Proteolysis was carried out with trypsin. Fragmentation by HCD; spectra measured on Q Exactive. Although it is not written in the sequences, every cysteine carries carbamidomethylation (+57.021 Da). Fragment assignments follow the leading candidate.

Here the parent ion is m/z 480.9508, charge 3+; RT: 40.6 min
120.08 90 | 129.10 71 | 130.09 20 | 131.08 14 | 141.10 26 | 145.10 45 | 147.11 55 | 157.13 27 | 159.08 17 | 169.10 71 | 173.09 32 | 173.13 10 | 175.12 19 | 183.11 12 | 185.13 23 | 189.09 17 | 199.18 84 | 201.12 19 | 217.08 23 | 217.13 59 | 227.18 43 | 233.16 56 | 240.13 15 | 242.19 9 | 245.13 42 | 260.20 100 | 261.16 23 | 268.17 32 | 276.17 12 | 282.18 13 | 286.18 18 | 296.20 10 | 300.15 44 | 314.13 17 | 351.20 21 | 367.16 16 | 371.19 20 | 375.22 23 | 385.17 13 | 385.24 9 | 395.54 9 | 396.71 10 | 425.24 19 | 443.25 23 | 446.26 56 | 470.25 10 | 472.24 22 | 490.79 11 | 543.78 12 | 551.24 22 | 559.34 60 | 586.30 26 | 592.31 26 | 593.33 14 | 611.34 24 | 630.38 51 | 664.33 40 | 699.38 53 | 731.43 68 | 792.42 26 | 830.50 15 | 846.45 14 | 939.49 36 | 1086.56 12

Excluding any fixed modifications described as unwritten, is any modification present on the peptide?
Negative.

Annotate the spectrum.
y1	147.11
y2	260.20
y3	375.22
y4	446.26
y5	559.34
y6	630.38
y7	731.43
y8	830.50
b2	227.18
b4	443.25
b6	611.34
y1-H2O	129.10
y1-NH3	130.09
y2-H2O	242.19
y10-H2O 2+	490.79
b3-H2O	296.20
b4-H2O	425.24
b6-H2O	593.33
a2	199.18
internal PAV	268.17
internal TAI	286.18
internal IAD	300.15
internal SEP	314.13
internal AIAD	371.19
internal SEPA	385.17
internal VTAI	385.24

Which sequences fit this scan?
#1 ILSEPAVTAIADIK, very strong
Probable co-eluting peptide: ASVPFFKLMNMR, 3+, precursor 480.92. Ions: b2 159.08, y1 175.12, y4 551.24, y5 664.33, y6 792.42, y7 939.49, y8 1086.56